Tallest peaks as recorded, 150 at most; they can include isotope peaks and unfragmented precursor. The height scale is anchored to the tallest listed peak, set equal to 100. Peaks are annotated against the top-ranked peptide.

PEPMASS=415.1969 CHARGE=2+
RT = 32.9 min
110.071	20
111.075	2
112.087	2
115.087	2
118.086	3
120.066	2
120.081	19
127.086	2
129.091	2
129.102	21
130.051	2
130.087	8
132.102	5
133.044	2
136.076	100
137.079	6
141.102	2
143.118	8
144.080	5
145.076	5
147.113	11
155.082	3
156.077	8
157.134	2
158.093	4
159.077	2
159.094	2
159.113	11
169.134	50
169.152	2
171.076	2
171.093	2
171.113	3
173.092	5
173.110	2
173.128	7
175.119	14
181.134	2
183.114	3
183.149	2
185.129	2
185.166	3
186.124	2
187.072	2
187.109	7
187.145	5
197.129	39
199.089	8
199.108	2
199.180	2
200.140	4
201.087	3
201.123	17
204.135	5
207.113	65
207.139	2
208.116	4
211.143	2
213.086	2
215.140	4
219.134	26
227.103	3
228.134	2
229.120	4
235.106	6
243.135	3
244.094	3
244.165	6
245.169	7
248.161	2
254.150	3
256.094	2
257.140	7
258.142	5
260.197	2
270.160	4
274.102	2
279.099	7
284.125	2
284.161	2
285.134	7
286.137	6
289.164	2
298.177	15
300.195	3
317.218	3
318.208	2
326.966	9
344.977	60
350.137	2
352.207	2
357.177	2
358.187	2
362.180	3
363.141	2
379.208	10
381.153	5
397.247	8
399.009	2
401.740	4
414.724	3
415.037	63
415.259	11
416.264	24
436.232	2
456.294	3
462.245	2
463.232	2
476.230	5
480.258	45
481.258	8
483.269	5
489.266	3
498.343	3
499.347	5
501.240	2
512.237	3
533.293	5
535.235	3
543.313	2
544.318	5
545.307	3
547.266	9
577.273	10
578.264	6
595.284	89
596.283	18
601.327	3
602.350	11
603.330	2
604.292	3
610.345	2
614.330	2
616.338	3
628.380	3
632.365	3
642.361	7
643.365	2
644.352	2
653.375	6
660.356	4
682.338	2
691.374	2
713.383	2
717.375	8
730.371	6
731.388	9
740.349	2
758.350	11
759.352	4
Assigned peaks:
m/z 175.119: y1 +R
m/z 379.208: y3 +GF
m/z 480.258: y4 +T
m/z 595.284: y5 +D
m/z 758.350: y6 +Y
m/z 235.106: b2 +AY
m/z 350.137: b3 +D
m/z 158.093: y1-NH3
m/z 362.180: y3-NH3
m/z 462.245: y4-H2O
m/z 463.232: y4-NH3
m/z 577.273: y5-H2O
m/z 578.264: y5-NH3
m/z 740.349: y6-H2O
m/z 207.113: a2
m/z 256.094: int. DTG-H2O
m/z 274.102: int. DTG
m/z 112.087: immonium R-NH3
m/z 120.081: immonium F
m/z 136.076: immonium Y
m/z 137.079: immonium Y iso1
m/z 208.116: a2 iso1
m/z 481.258: y4 iso1
m/z 596.283: y5 iso1
m/z 759.352: y6 iso1
Peptide: AYDTGFR
Confidence: fairly high
Runners-up: nothing close
PTMs: none
Theoretical neutral mass: 828.3766 Da
Bond coverage: 5 of 6
Observed mass: 828.379 Da

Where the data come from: This one is from Danio rerio. Experimental condition: material: gut; genotype: wild type. Digestion was done with trypsin. MS instrument: Orbitrap Exploris 480 | fragmentation: HCD.